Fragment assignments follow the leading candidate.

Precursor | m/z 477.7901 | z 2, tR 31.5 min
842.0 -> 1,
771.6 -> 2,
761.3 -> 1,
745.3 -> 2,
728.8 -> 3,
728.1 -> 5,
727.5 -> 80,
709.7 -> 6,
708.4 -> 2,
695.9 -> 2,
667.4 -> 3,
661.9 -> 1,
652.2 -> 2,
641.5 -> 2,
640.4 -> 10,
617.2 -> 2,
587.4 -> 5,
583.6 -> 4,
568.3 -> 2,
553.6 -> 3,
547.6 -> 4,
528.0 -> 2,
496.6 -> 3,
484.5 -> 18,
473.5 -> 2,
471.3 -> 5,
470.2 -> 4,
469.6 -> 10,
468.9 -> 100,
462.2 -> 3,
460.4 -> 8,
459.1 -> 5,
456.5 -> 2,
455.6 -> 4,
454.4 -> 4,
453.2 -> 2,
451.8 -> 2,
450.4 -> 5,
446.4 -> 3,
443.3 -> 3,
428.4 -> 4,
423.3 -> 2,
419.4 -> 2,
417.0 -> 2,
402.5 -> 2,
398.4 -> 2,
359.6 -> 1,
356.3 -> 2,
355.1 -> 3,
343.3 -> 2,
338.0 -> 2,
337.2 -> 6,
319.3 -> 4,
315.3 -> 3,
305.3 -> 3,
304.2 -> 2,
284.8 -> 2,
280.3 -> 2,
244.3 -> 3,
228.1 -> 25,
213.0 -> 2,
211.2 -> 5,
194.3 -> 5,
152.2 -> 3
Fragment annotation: 484.5 [y4], 640.4 [y6 +GV], 727.5 [y7 +S], 228.1 [b2 +VQ], 315.3 [b3 +S], 471.3 [b5 +GV], 568.3 [b6 +P], 667.4 [b7 +V], 211.2 [b2-NH3], 453.2 [b5-H2O], 454.4 [b5-NH3], 443.3 [a5], 468.9 [precursor-H2O++], 641.5 [y6 isotope]
Potential peptides:
* VQSGVPVIR, 99%
Modifications: none
Theoretical neutral mass: 953.5658 Da
Matched intensity: 64%
Bond coverage: 5 of 8
Observed mass: 953.566 Da
Order taken from the database: V1-Q2, G4-V5, I8-R9

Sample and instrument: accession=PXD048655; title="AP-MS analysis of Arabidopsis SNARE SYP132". Species: Arabidopsis thaliana. For digestion, trypsin was used. Spectra from LTQ Orbitrap Elite, fragmentation method CID. MS2 resolution: low (0.5 m/z tolerance).